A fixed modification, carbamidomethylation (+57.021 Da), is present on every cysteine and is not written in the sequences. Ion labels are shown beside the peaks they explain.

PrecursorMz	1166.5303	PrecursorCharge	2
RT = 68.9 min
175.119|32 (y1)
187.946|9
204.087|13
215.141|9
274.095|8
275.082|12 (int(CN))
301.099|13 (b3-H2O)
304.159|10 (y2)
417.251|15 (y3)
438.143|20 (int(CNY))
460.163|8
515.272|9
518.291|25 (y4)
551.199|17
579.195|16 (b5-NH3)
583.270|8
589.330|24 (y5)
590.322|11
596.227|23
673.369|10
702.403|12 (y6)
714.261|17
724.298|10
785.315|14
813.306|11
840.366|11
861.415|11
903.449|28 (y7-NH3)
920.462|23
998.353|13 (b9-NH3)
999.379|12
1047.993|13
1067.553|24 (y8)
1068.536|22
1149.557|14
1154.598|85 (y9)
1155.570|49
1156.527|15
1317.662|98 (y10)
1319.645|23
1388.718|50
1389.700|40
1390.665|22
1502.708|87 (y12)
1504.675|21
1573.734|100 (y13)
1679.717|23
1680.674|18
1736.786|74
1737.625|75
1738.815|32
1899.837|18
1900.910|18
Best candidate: GTCNYYANAYSFW(diox)LATIER, fairly confident
Elemental formula: C105H146N26O33S | Error: +8.3 ppm | Intensity explained: 45% | Cleavages seen: 11 of 18 | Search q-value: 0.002 | Source protein: Collagen alpha-1(IV) chain (COL4A1, P02462) | Observed mass: 2331.046 Da | Order not fixed by the main ion series: G1-Y6, N8-A9, F12-W13

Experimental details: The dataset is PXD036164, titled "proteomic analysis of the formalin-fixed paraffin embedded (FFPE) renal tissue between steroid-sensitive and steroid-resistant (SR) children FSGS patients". The sample derives from Homo sapiens. Sample conditions: material: kidney biopsy, formalin-fixed paraffin-embedded; clinical group: focal segmental glomerulosclerosis (children). The peptides result from digestion with trypsin. Mass spectrometer: Q Exactive HF. Fragmentation method: HCD.